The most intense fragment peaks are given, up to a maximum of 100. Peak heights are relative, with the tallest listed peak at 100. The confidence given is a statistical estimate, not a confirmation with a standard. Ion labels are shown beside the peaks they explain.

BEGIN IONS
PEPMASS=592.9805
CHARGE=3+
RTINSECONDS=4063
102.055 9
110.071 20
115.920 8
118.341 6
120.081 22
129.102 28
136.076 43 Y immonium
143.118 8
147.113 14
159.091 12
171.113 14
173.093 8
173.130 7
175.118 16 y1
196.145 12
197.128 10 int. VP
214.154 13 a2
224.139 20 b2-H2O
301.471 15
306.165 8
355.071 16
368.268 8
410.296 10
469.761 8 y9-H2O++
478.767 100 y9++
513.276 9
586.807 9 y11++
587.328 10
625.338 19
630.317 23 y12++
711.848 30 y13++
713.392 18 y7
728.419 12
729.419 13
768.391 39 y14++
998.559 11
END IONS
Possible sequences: {"QLIYSTN[+0.9840]SRPTGVPSR": 0.90}
Theoretical neutral mass: 1775.9166 Da
Precursor error: +1.7 ppm
Matched intensity: 52%
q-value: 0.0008
Residues whose order the peaks leave open: Q1-L2, T6-N7, S8-R9, P10-S15

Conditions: Origin (species): Sus scrofa domesticus. Digestion of the proteins employed trypsin. Peptides were fragmented with HCD and the spectra were recorded on Q Exactive HF.